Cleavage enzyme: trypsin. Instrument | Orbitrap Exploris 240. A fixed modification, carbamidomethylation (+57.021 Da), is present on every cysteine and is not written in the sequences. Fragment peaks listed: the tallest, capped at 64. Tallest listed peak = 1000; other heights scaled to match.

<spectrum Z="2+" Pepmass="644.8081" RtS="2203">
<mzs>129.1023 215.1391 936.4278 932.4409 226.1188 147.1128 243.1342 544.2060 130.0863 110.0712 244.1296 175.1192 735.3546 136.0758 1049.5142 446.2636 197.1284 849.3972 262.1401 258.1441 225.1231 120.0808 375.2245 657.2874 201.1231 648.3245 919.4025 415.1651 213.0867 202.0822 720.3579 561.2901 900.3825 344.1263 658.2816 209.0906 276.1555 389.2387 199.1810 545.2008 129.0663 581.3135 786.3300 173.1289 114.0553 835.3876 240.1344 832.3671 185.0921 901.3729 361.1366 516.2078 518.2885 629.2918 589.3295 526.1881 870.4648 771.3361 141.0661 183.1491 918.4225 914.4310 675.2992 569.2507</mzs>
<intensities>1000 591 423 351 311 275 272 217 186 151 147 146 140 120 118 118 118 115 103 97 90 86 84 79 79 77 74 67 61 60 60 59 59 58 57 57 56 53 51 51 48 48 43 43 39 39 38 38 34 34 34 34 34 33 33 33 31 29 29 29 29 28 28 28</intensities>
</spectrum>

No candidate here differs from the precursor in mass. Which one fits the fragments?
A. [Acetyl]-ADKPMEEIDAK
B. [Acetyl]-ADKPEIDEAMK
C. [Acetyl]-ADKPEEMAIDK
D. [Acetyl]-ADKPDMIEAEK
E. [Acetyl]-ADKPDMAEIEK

It's E: [Acetyl]-ADKPDMAEIEK. Matched b and y ions: 5 for A, 4 for B, 7 for C, 8 for D and 12 for E.

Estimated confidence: 99%
Identified fragments:
m/z 129.1023: y1-H2O
m/z 932.4409: y8
m/z 147.1128: y1
m/z 130.0863: y1-NH3
m/z 258.1441: y2-H2O
m/z 720.3579: y6
m/z 900.3825: b8
m/z 276.1555: y2
m/z 389.2387: y3
m/z 114.0553: b1
m/z 835.3876: y7
m/z 518.2885: y4
m/z 589.3295: y5
m/z 771.3361: b7
m/z 914.4310: y8-H2O
m/z 569.2507: b5